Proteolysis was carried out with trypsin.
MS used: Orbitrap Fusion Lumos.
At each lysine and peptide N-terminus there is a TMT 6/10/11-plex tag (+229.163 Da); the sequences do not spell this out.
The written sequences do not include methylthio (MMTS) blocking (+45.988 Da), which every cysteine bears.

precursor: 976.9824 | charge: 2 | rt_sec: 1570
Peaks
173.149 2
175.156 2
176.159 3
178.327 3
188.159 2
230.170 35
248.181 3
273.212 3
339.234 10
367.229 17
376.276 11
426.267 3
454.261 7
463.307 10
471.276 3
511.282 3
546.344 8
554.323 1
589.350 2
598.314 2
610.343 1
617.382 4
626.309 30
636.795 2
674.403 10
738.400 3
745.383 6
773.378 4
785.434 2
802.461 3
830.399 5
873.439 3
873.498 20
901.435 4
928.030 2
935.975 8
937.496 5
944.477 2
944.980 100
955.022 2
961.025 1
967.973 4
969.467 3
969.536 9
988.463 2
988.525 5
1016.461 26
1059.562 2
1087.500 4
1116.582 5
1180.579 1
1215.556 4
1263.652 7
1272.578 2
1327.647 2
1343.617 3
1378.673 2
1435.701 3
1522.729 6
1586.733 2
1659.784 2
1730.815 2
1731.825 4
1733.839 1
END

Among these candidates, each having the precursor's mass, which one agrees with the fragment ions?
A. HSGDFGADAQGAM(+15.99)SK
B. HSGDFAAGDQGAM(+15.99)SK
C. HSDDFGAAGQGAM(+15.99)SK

A
How many b and y ions does each candidate match? 21 for A, 17 for B and 12 for C.

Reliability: firm, 99%
Labelled peaks:
ion	m/z
y1 +K	376.276
y2 +S	463.307
y3 +M(+15.99)	610.343
y5 +GA	738.400
y7 +AQ	937.496
y10 +GAD	1180.579
y11 +F	1327.647
y14 +SGD	1586.733
b1 +H	367.229
b2 +S	454.261
b3 +G	511.282
b4 +D	626.309
b5 +F	773.378
b6 +G	830.399
b7 +A	901.435
b8 +D	1016.461
b9 +A	1087.500
b10 +Q	1215.556
b11 +G	1272.578
b11^2	636.795
b12 +A	1343.617
y3-64	546.344
y4-64	617.382
y5-64	674.403
y6-64	802.461
y7-64	873.498
y8-64	988.525
y9-64	1059.562
y10-64	1116.582
y11-64	1263.652
y12-64	1378.673
y13-64	1435.701
y14-64	1522.729
a1	339.234
a2	426.267
a4	598.314
a5	745.383
a7	873.439
a8	988.463
precursor-64^2	944.980
precursor-18^2	967.973
intact tag	230.170